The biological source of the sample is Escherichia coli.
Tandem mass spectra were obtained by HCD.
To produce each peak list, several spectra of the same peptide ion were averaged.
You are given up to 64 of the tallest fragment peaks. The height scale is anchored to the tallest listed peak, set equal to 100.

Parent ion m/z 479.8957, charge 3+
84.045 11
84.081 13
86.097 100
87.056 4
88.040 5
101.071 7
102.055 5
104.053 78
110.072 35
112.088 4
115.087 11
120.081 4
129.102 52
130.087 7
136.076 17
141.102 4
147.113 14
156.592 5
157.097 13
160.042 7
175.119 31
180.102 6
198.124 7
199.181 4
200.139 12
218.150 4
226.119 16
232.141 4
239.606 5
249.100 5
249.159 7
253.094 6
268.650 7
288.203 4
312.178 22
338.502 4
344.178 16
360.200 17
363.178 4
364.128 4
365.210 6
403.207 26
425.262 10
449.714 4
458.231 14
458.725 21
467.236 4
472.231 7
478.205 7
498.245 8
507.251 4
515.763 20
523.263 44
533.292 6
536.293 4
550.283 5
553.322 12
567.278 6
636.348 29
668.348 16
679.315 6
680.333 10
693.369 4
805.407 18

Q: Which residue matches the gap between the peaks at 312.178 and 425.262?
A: The separation is 113.084, consistent with leucine or isoleucine (L/I) at residue mass 113.084.

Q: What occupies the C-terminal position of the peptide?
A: Arginine, R.

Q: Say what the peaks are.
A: 86.097 -> imm L/I; 104.053 -> imm M; 110.072 -> imm H; 175.119 -> y1; 403.207 -> y6 2+; 312.178 -> y2; 458.725 -> y7-NH3 2+; 515.763 -> y8 2+; 805.407 -> y6; 668.348 -> y5; 344.178 -> y8 3+; 226.119 -> int(PQ); 458.231 -> y7-H2O 2+; 553.322 -> y4; 84.045 -> imm Q-NH3; 425.262 -> y3; 101.071 -> imm Q; 268.650 -> y4-NH3 2+; 478.205 -> int(PQHD); 198.124 -> int(PQ-CO); 253.094 -> int(HD); 88.040 -> imm D; 156.592 -> y2 2+; 363.178 -> int(PQH); 467.236 -> y7 2+; 536.293 -> y4-NH3; 507.251 -> y8-NH3 2+; 112.088 -> imm R-NH3

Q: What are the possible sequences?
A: M[Oxidation]IM[Oxidation]PQHDQLHR (99%)